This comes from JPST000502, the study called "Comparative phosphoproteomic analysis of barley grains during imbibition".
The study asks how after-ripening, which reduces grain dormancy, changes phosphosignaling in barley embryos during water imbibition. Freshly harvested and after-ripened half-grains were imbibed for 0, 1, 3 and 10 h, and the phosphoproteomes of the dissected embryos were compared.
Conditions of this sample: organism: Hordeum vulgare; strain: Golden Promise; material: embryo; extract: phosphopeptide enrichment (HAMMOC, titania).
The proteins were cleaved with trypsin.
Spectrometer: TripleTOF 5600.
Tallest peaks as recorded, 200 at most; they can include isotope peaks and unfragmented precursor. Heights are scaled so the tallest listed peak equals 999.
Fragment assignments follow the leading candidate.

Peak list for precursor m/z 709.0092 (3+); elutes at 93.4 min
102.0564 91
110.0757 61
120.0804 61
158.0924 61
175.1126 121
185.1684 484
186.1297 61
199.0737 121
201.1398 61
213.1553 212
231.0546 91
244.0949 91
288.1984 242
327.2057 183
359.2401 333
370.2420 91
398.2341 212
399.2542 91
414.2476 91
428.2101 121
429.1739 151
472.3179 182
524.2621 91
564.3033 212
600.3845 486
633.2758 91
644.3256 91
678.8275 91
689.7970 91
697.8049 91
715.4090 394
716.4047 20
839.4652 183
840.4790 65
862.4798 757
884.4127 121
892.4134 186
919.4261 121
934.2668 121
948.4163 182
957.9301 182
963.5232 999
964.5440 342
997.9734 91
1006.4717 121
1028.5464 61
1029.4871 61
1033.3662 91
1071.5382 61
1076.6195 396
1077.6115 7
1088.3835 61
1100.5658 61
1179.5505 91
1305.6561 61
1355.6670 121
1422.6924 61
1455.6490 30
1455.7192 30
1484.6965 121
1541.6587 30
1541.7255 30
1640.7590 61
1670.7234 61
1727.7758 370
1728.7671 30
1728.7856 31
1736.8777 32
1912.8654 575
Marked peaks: y2 +LR (288.1984), y3 +A (359.2401), y4 +L (472.3179), y5 +Q (600.3845), y6 +D (715.4090), y7 +F (862.4798), y8 +T (963.5232), y9 +L (1076.6195), y10 +C[+305.0682] (1484.6965), y12 +GE (1670.7234), y13 +G (1727.7758), y15 +NA (1912.8654), y16++ +V (1006.4717), b3 +IVN (327.2057), b4 +A (398.2341), y1-NH3 (158.0924), y15-NH3++ (948.4163), a2 (185.1684), int(DQ) (244.0949), Imm-E (102.0564), Imm-F (120.0804), y13 isotope (1728.7671), y13 isotope (1728.7856)
Top hit: IVNAGGEC[+305.0682]LTFDQLALR [fairly confident, 90%]
PTMs: glutathionylation on C8; Backbone bonds with an ion: 14 of 16; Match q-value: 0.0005; Neutral mass: 2124.006 Da; Stretches of unproven order: G6-E7, L16-R17